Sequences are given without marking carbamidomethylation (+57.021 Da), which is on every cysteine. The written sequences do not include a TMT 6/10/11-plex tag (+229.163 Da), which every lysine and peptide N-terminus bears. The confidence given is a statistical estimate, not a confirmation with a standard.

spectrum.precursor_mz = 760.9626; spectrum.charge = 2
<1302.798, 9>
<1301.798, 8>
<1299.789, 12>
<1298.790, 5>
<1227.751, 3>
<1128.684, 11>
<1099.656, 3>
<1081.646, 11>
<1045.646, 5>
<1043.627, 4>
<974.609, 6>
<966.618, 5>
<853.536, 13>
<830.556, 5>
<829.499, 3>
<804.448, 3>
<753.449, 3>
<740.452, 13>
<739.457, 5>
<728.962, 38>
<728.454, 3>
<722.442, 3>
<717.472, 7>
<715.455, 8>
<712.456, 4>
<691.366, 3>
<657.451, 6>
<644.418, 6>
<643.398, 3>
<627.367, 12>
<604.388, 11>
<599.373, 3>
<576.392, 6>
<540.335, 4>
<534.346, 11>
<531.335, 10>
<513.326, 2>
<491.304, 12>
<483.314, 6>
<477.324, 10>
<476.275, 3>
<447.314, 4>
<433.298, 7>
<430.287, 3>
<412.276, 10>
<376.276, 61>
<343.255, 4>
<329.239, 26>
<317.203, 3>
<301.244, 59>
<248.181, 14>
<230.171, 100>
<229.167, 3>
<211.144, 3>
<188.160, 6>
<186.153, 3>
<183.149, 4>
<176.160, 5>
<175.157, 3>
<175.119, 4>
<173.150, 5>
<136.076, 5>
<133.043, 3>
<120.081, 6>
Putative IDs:
1) VM(ox)AGSLLLDK	0.99
Calculated monoisotopic mass: 1519.9049 Da
Precursor error: +3.7 ppm
Explained intensity: 67%
Bond coverage: 8 of 9
From protein: Cytoplasmic FMR1-interacting protein 1 (Cyfip1, Q7TMB8)
Residues: 716-725
Interpreted peaks:
230.171: whole tag
301.244: a_1
329.239: b_1
376.276: y_1
412.276: b_2-CH4SO
476.275: b_2
483.314: b_3-CH4SO
491.304: y_2
540.335: b_4-CH4SO
604.388: y_3
627.367: b_5-CH4SO
691.366: b_5
717.472: y_4
728.962: parent-CH4SO++
740.452: b_6-CH4SO
804.448: b_6
830.556: y_5
853.536: b_7-CH4SO
966.618: b_8-CH4SO
974.609: y_7
1045.646: y_8
1081.646: b_9-CH4SO
1128.684: y_9-CH4SO

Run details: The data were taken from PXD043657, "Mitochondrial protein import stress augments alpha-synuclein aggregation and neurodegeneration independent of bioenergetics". The sample derives from Mus musculus. Conditions of this sample: material: spinal cord, Triton X-100 insoluble fraction; extract: 0.5% Triton X-100 insoluble fraction. Enzyme used for proteolysis: trypsin. MS used: Orbitrap Fusion Lumos.